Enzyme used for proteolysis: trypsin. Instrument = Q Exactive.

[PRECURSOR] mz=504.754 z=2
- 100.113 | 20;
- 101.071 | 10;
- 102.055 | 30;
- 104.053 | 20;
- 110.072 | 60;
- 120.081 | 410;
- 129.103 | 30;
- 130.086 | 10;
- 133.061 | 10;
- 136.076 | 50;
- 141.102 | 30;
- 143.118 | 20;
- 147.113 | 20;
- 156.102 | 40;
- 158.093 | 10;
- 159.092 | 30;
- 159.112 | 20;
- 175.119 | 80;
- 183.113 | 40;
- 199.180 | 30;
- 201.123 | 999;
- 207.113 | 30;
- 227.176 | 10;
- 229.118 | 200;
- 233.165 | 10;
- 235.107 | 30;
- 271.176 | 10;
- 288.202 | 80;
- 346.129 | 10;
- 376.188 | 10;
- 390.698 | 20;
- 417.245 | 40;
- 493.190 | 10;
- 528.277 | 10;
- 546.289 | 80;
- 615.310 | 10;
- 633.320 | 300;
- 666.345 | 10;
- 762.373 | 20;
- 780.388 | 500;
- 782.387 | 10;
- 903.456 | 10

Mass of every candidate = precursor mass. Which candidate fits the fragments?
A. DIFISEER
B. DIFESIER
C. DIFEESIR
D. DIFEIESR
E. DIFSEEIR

E fits best.

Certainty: 0.99
Matched peaks:
- immonium E, 102.06
- immonium F, 120.08
- y1-NH3, 158.09
- y1, 175.12
- a2, 201.12
- int. FS-CO, 207.11
- b2, 229.12
- int. FS, 235.11
- y2-NH3, 271.18
- y2, 288.20
- b3, 376.19
- y6^2, 390.70
- y3, 417.25
- int. FSEE, 493.19
- y4-H2O, 528.28
- y4, 546.29
- y5-H2O, 615.31
- y5, 633.32
- y6-H2O, 762.37
- y6, 780.39